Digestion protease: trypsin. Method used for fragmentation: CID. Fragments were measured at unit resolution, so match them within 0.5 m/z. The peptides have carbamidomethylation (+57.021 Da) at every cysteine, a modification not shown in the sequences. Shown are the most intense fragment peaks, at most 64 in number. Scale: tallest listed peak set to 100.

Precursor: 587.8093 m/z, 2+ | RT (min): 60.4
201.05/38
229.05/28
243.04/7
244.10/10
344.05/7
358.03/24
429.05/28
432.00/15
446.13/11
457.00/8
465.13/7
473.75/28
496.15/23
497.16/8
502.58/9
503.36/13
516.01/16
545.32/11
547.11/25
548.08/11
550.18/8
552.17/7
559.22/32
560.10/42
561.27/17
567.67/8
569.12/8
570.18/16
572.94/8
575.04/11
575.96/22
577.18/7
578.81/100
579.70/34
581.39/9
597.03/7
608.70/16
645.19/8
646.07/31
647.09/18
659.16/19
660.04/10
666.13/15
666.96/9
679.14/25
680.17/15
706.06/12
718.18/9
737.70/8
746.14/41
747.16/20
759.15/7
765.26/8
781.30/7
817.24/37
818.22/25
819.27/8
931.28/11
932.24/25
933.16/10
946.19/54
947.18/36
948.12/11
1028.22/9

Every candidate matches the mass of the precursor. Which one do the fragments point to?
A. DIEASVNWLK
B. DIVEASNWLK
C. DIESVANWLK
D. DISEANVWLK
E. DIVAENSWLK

A fits best. Count of matched b and y ions: 12 for A, 9 for B, 8 for C, 8 for D and 6 for E.

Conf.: 99%
Annotated peaks: 201.05 a2, 229.05 b2, 243.04 y2-NH3, 358.03 b3, 429.05 b4, 446.13 y3, 473.75 y8^2+, 516.01 b5, 560.10 y4, 561.27 y4 isotope, 578.81 prec-H2O^2+, 597.03 b6-H2O, 659.16 y5, 660.04 y5 isotope, 746.14 y6, 747.16 y6 isotope, 817.24 y7, 818.22 y7 isotope, 946.19 y8, 947.18 y8 isotope, 1028.22 b9